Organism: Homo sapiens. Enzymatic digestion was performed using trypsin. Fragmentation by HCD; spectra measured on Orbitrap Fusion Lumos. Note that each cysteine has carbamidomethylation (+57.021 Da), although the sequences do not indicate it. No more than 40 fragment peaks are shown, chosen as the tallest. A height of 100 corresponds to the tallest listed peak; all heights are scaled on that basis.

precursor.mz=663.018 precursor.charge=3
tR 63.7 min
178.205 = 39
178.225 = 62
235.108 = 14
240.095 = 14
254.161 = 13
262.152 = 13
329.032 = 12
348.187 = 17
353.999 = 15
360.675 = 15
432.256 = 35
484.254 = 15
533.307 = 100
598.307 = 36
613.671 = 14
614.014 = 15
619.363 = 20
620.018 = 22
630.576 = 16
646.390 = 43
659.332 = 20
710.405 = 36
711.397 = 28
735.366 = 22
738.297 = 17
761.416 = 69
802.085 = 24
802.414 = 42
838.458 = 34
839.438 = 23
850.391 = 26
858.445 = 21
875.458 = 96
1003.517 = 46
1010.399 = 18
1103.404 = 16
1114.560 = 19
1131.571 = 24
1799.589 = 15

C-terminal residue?
It is arginine (R).

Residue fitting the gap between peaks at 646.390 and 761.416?
Taking the difference yields 115.026, in agreement with aspartate (D), residue mass 115.027.

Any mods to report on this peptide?
Yes, as follows: a diglycine remnant of ubiquitin on K3.

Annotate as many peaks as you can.
262.15 is y2 | 432.26 is y4 | 484.25 is b7-NH3 2+ | 533.31 is y5 | 598.31 is b4-NH3 | 646.39 is y6 | 710.41 is b5-H2O | 761.42 is y7 | 838.46 is b6-H2O | 839.44 is b6-NH3 | 875.46 is y8 | 1003.52 is y9 | 1114.56 is y10-NH3 | 1131.57 is y10

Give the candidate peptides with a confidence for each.
#1 QMK(+114.04)LLQQQNDITGLSR [99%]